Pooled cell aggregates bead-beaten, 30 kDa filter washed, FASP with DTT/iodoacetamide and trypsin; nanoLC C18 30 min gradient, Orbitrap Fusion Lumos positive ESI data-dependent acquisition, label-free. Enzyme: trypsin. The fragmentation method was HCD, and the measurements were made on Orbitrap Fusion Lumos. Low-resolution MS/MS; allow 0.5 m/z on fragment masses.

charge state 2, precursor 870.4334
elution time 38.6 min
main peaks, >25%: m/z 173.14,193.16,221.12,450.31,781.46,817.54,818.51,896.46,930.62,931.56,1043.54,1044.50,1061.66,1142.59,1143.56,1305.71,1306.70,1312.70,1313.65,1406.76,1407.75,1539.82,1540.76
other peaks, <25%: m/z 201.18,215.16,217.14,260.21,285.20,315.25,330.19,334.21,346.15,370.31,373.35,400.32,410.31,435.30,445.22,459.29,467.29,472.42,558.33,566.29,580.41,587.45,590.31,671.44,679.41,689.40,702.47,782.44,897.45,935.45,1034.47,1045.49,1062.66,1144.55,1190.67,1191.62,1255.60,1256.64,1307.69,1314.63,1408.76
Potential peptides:
1) TVGGIGIVFDSEDQFR (prob. 99%)
Modifications: none | Formula: C77H118N20O26 | Monoisotopic mass: 1738.8526 Da | Precursor error: -0.2 ppm | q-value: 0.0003 | Measured neutral mass: 1738.852 Da | Order not shown by the fragments: T1-V2, S11-D13, Q14-R16
Peak labels:
- 173.14: a(2)
- 201.18: b(2)
- 315.25: b(4)
- 400.32: a(5)
- 410.31: b(5)-H2O
- 450.31: y(3)
- 467.29: b(6)-H2O
- 580.41: b(7)-H2O
- 679.41: b(8)-H2O
- 781.46: y(6)
- 782.44: y(6) iso1
- 896.46: y(7)
- 897.45: y(7) iso1
- 1043.54: y(8)
- 1044.50: y(8) iso1
- 1142.59: y(9)
- 1143.56: y(9) iso1
- 1255.60: y(10)
- 1256.64: y(10) iso1
- 1312.70: y(11)
- 1313.65: y(11) iso1
- 1539.82: y(14)
- 1540.76: y(14) iso1